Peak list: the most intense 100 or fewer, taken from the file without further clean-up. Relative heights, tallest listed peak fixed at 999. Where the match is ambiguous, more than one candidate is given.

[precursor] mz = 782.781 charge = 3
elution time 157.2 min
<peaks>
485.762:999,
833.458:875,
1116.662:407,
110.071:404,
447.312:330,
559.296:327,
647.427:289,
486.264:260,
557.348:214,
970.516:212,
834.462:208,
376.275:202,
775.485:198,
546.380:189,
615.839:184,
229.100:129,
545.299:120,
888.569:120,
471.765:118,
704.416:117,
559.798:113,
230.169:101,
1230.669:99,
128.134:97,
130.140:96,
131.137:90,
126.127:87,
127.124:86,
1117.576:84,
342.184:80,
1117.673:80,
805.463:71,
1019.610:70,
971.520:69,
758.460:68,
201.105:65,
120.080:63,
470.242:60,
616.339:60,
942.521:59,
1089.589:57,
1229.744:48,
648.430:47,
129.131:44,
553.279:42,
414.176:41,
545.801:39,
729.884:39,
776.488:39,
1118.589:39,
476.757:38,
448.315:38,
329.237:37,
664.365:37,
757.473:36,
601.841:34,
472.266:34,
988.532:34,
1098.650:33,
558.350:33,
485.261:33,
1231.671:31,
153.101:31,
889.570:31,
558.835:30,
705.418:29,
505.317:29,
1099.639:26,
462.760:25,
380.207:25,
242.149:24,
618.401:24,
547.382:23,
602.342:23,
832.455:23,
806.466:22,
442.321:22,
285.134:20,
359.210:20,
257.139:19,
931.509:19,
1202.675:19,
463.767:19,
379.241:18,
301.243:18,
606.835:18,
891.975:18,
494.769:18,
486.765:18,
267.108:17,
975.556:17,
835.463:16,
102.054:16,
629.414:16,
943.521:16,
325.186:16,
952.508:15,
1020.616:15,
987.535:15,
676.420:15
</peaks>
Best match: [+229.1629]-VLDFEHFLPMLQTVAK[+229.1629], confident
Mods: a TMT 6/10/11-plex tag on the N-terminus and a TMT 6/10/11-plex tag on K16; Monoisotopic mass: 2345.3223 Da; Cleavages seen: 15 of 15; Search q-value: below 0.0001; Taxon: Felis catus; Precursor neutral mass: 2345.321 Da; Stretches of unproven order: none
Ion assignments: 485.76 [b6^2], 833.46 [b5], 1116.66 [y8], 110.07 [Imm-H], 447.31 [y2], 559.30 [b7^2], 647.43 [y4], 486.26 [b6^2 13C], 557.35 [b3], 970.52 [b6], 834.46 [b5 13C], 376.28 [y1], 775.49 [y5], 546.38 [y3], 615.84 [b8^2], 229.10 [PM internal], 888.57 [y6], 704.42 [b4], 559.80 [b7^2 13C], 230.17 [cleaved tag], 1230.67 [b8], 128.13 [reporter ion], 130.14 [reporter ion], 131.14 [reporter ion], 126.13 [reporter ion], 127.12 [reporter ion], 1117.58 [b7], 342.18 [LPM internal], 1117.67 [y8 13C], 805.46 [a5], 1019.61 [y7], 971.52 [b6 13C], 758.46 [y5-NH3], 201.11 [PM-CO internal], 120.08 [Imm-F], 470.24 [PMLQ internal], 616.34 [b8^2 13C], 942.52 [a6], 1089.59 [a7], 1229.74 [y9], 648.43 [y4 13C], 129.13 [reporter ion], 414.18 [FEH internal], 729.88 [b10^2], 776.49 [y5 13C], 1118.59 [b7 13C], 476.76 [b6-H2O^2], 448.32 [y2 13C], 329.24 [b1], 664.37 [b9^2], 757.47 [y5-H2O], 1098.65 [y8-H2O], 558.35 [b3 13C], 1231.67 [b8 13C], 889.57 [y6 13C], 558.84 [y8^2], 705.42 [b4 13C], 1099.64 [y8-NH3], 242.15 [LQ internal], 547.38 [y3 13C], 806.47 [a5 13C], 442.32 [b2], 285.13 [HF internal], 257.14 [HF-CO internal], 1202.68 [a8], 379.24 [y5-H2O^2], 301.24 [a1], 606.84 [b8-H2O^2], 891.98 [b13-H2O^2], 486.77 [b6^2 13C2], 267.11 [EH internal], 835.46 [b5 13C2], 102.05 [Imm-E], 629.41 [y4-H2O], 943.52 [a6 13C], 952.51 [b6-H2O], 1020.62 [y7 13C], 676.42 [a4]
Likely also present: [+229.1629]-EM[+15.9949]LQALGLASIDELIEK[+229.1629] (3+), giving 505.32 [y2], 618.40 [y3], 931.51 [b6], 975.56 [y6], 988.53 [b7]

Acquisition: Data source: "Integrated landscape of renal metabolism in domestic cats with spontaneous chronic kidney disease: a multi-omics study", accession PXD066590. The biological material was derived from Felis catus. Sample conditions: material: kidney cortex. enzyme=trypsin. Measured on Orbitrap Fusion Lumos.